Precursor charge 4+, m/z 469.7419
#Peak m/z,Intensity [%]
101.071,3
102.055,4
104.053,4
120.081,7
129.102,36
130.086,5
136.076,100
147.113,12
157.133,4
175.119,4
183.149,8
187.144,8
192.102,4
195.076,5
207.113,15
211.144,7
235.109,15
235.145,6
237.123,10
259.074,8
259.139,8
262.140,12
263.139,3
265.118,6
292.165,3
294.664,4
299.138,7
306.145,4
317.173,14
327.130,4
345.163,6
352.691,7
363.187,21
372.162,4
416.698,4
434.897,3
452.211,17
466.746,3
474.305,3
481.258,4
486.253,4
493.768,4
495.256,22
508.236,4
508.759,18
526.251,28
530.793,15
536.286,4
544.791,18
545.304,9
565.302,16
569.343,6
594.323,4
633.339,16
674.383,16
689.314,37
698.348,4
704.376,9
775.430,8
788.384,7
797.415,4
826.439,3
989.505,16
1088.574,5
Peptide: YKKPTDGAAGVVYYTDK
Reliability: 0.99
Mods: none
Chemical formula: C86H130N20O27
Error: -1.6 ppm
Intensity explained: 54%
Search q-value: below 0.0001
Observed mass: 1874.938 Da
Fragment assignments: 147.11 y1, 262.14 y2, 363.19 y3, 526.25 y4, 689.31 y5, 345.16 y5++, 788.38 y6, 292.17 b2, 466.75 b9++, 989.51 b10, 495.26 b10++, 1088.57 b11, 544.79 b11++, 594.32 b12++, 129.10 y1-H2O, 130.09 y1-NH3, 508.24 y4-H2O, 486.25 b10-H2O++, 235.15 internal VY-CO, 237.12 internal YT-CO, 263.14 internal VY, 265.12 internal YT, 136.08 imm. Y

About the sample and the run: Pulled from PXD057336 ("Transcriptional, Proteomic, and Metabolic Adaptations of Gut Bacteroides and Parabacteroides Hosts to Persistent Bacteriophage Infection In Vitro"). Proteins were digested with trypsin. Spectra were acquired by HCD fragmentation; the instrument was Orbitrap Exploris 480.